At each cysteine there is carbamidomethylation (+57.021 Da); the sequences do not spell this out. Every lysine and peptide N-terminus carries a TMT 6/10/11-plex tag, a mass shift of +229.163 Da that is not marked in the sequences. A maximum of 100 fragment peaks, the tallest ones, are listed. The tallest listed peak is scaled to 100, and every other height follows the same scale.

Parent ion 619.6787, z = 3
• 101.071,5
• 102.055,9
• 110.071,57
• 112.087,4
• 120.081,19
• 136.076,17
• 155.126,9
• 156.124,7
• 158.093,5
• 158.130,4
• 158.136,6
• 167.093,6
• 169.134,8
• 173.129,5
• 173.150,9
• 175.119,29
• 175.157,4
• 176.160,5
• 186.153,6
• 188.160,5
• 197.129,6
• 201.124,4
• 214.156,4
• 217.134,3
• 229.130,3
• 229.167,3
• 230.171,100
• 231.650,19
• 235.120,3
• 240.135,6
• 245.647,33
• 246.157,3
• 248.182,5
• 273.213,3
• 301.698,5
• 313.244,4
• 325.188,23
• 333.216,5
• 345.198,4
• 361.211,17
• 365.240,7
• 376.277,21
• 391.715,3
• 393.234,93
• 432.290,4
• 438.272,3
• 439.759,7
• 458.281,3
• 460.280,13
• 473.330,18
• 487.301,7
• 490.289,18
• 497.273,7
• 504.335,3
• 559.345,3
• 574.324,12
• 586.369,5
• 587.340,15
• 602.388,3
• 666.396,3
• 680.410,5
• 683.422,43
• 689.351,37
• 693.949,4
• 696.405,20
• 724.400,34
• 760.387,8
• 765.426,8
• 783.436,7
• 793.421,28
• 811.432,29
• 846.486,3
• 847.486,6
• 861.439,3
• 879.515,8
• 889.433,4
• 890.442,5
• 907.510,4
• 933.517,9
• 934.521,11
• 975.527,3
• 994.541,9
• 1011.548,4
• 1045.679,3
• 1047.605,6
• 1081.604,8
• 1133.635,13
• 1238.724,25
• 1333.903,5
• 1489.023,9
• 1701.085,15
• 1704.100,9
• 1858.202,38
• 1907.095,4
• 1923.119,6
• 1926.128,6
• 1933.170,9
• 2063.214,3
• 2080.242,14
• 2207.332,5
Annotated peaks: {"175.119": "y1 +R", "246.157": "y2 +A", "487.301": "y4 +QI", "586.369": "y5 +V", "683.422": "y6 +P", "846.486": "y7 +Y", "933.517": "y8 +S", "1133.635": "y10 +SL", "393.234": "b1 +Y", "490.289": "b2 +P", "587.340": "b3 +P", "724.400": "b4 +H", "811.432": "b5 +S", "1011.548": "b7 +LS", "158.093": "y1-NH3", "229.130": "y2-NH3", "666.396": "y6-NH3", "793.421": "b5-H2O", "497.273": "b7-H2O 2+", "365.240": "a1", "559.345": "a3", "696.405": "a4", "783.436": "a5", "325.188": "int(PVQ)", "438.272": "int(PVQI)", "101.071": "imm(Q)", "110.071": "imm(H)", "112.087": "imm(R-NH3)", "136.076": "imm(Y)", "230.171": "cleaved tag"}
ID: YPPHSLSYPVQIAR
Est. probability: 0.99
Mods: only the fixed ones; Calculated monoisotopic mass: 1856.0148 Da; Bonds covered: 12 of 13; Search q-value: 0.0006; Protein's organism: Homo sapiens; Observed mass: 1856.014 Da; Residues the ladder does not order: Q11-I12

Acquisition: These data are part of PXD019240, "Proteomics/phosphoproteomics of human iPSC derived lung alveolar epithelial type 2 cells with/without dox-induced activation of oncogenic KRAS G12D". Taxonomy: Homo sapiens. Sample conditions: strain: iPSC line with NKX2-1 GFP and SFTPC tdTomato reporters; material: iPSC-derived alveolar epithelial type 2 cells; genotype: doxycycline-inducible KRAS G12D in AAVS1; extract: whole proteome; tmt mix: doxycycline vs vehicle. Protein digestion was performed with trypsin. The mass spectrometer was Q Exactive HF-X. Fragments with a clear isotope pattern were recalculated as singly charged ions.